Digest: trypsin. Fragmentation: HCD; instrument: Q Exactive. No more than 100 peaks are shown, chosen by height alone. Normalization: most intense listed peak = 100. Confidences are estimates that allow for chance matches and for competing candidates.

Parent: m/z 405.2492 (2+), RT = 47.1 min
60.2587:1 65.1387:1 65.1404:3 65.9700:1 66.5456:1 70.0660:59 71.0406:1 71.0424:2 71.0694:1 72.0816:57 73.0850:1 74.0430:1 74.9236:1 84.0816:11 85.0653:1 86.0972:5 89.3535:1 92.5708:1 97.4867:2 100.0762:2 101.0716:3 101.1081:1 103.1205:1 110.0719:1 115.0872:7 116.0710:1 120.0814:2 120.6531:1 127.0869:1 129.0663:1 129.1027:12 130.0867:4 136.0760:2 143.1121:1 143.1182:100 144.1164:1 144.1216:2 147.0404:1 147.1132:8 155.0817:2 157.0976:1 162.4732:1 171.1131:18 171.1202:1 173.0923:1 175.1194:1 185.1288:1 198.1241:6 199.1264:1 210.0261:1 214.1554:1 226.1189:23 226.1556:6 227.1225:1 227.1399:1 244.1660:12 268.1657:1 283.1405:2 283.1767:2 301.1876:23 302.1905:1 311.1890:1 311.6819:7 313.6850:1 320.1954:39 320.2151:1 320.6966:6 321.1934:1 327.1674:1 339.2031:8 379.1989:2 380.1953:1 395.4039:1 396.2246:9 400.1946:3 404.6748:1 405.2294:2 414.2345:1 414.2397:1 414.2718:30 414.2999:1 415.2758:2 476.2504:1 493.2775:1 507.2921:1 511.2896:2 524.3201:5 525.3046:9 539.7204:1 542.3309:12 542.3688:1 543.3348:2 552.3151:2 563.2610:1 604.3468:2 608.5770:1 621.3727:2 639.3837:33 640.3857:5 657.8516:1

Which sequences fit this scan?
APVQLGPK
Match confidence: highly likely

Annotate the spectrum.
* 70.07 = imm(P)
* 71.07 = imm(P) M+1
* 72.08 = imm(V)
* 73.09 = imm(V) M+1
* 84.08 = imm(K-NH3)
* 86.10 = imm(L/I)
* 101.07 = imm(Q)
* 101.11 = imm(K)
* 127.09 = GP-CO internal
* 129.10 = y1-H2O
* 130.09 = y1-NH3
* 143.12 = LG-CO internal
* 144.12 = LG-CO internal M+1
* 147.11 = y1
* 155.08 = GP internal
* 171.11 = LG internal
* 226.16 = y2-H2O
* 227.14 = y2-NH3
* 244.17 = y2
* 268.17 = b3
* 283.18 = y3-H2O
* 301.19 = y3
* 302.19 = y3 M+1
* 379.20 = b4-NH3
* 396.22 = b4
* 414.27 = y4
* 415.28 = y4 M+1
* 525.30 = y5-NH3
* 542.33 = y5
* 543.33 = y5 M+1

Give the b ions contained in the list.
b3 and b4.

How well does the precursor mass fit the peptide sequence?
Compared with the calculated m/z (405.2476), the error amounts to +3.9 ppm.

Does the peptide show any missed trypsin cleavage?
No, none.

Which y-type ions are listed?
y1, y2, y3, y4 and y5.